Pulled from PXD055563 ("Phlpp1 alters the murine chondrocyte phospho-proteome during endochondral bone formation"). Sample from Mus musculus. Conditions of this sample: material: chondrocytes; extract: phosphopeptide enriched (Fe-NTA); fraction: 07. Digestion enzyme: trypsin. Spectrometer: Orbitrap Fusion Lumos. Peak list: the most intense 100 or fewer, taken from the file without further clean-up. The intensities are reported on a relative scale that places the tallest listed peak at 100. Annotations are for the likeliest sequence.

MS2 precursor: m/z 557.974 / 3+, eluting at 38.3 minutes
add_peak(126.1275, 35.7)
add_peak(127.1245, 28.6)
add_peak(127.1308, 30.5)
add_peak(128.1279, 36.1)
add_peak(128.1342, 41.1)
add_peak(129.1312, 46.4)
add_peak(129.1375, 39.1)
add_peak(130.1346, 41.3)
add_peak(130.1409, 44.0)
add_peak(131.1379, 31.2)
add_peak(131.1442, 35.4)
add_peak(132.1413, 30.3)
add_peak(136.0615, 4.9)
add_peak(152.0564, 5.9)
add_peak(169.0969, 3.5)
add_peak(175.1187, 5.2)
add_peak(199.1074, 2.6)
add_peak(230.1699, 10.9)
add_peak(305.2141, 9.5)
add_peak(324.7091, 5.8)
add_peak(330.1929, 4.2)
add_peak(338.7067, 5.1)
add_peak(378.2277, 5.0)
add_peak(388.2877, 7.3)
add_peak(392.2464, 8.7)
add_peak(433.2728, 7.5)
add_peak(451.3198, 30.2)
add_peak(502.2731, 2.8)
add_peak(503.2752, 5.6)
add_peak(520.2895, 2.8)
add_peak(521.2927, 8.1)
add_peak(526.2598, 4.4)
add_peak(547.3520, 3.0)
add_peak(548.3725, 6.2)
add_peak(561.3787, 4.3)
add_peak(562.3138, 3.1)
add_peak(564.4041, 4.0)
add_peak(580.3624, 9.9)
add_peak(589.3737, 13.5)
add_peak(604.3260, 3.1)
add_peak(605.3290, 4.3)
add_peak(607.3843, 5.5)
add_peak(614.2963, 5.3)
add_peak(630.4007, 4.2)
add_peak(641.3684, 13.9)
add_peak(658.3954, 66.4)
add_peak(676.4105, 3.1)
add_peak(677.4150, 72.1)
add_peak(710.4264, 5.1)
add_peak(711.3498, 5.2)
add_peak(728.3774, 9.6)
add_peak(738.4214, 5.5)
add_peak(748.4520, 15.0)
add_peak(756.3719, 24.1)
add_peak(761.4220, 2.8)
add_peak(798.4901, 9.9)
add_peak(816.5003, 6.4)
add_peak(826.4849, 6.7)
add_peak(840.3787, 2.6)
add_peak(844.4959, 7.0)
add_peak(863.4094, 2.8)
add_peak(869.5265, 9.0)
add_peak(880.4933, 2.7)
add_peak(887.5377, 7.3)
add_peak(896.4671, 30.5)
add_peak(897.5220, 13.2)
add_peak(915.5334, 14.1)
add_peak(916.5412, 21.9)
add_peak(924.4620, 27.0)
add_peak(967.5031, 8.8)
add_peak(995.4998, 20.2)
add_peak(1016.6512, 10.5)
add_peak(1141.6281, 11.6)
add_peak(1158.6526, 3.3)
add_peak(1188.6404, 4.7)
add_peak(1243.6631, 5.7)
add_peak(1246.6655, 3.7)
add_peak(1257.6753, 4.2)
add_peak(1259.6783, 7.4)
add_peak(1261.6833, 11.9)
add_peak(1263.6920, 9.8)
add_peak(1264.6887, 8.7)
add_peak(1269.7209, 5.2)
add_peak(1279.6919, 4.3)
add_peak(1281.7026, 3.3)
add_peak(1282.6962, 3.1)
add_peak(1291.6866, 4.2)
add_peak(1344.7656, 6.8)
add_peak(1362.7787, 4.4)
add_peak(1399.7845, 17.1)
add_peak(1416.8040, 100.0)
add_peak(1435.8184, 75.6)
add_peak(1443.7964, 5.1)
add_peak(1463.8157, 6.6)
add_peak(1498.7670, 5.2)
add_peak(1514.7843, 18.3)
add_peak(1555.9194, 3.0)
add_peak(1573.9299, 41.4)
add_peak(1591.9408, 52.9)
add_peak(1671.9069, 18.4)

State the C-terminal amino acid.
Lysine, i.e. K.

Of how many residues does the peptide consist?
A total of 9 residues.

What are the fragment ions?
451.3198 -> y1 +K(tmtpro), 580.3624 -> y2 +E, 677.4150 -> y3 +P, 748.4520 -> y4 +A, 916.5412 -> y6 +PA, 433.2728 -> b1 +(tmtpro)-Q, 589.3737 -> b2 +R, 756.3719 -> b3 +S(ph), 924.4620 -> b5 +PA, 995.4998 -> b6 +A, 658.3954 -> b3-H3PO4, 378.2277 -> b4-H3PO4++, 826.4849 -> b5-H3PO4, 897.5220 -> b6-H3PO4, 562.3138 -> b8-H3PO4++, 561.3787 -> a2, 728.3774 -> a3, 896.4671 -> a5, 967.5031 -> a6, 1671.9069 -> p, 305.2141 -> cleaved tag, 126.1275 -> reporter ion, 127.1245 -> reporter ion, 127.1308 -> reporter ion, 128.1279 -> reporter ion, 128.1342 -> reporter ion, 129.1312 -> reporter ion, 129.1375 -> reporter ion, 130.1346 -> reporter ion, 130.1409 -> reporter ion, 131.1379 -> reporter ion, 131.1442 -> reporter ion, 132.1413 -> reporter ion

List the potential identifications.
  (tmtpro)-QRS(ph)PAAPEK(tmtpro) [almost certain, 99%]